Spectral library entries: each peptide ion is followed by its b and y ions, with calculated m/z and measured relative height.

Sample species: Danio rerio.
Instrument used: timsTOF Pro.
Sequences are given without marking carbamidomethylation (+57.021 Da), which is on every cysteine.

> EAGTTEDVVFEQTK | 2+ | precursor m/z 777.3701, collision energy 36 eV
248.160 46 (y2)
258.108 24 (b3)
359.156 63 (b4)
376.219 43 (y3)
460.204 30 (b5)
505.262 80 (y4)
589.246 31 (b6)
652.330 100 (y5)
704.273 45 (b7)
751.398 66 (y6)
803.342 22 (b8)
850.467 21 (y7)
902.410 10 (b9)
965.494 82 (y8)
1049.479 43 (b10)
1094.536 32 (y9)
1178.521 18 (b11)
1195.584 50 (y10)
1296.632 9 (y11)
1353.653 20 (y12)

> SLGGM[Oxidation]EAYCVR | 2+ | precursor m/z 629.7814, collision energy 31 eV
201.123 32 (b2)
258.145 46 (b3)
274.187 6 (y2)
315.166 40 (b4)
434.218 41 (y3)
462.202 17 (b5)
591.244 26 (b6)
597.281 100 (y4)
662.281 12 (b7)
668.318 54 (y5)
797.361 46 (y6)
825.345 6 (b8)
944.396 7 (y7)
1001.418 32 (y8)
1058.439 27 (y9)

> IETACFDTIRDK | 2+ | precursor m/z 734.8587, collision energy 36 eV
243.134 38 (b2)
262.140 35 (y2)
344.182 90 (b3)
415.219 44 (b4)
418.241 100 (y3)
531.325 68 (y4)
575.249 11 (b5)
632.373 70 (y5)
747.400 99 (y6)
837.345 33 (b7)
894.468 69 (y7)
938.392 46 (b8)
1054.499 31 (y8)
1125.536 25 (y9)
1207.578 26 (b10)
1226.583 51 (y10)
1355.626 19 (y11)

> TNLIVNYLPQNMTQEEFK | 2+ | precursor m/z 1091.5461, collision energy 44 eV
216.098 100 (b2)
294.181 97 (y2)
329.182 92 (b3)
423.224 47 (y3)
442.266 56 (b4)
541.334 92 (b5)
552.266 80 (y4)
655.377 56 (b6)
680.325 42 (y5)
781.373 15 (y6)
818.441 59 (b7)
912.413 47 (y7)
931.525 88 (b8)
1026.456 15 (y8)
1154.515 42 (y9)
1251.567 44 (y10)
1270.679 24 (b11)
1364.651 17 (y11)

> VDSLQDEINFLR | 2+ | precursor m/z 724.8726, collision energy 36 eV
288.203 47 (y2)
302.135 32 (b3)
415.219 10 (b4)
435.271 5 (y3)
543.277 15 (b5)
549.314 84 (y4)
658.304 35 (b6)
662.398 5 (y5)
787.347 11 (b7)
791.441 17 (y6)
900.431 11 (b8)
906.468 100 (y7)
1014.474 13 (b9)
1034.526 4 (y8)
1147.611 15 (y9)
1234.643 5 (y10)
1349.670 14 (y11)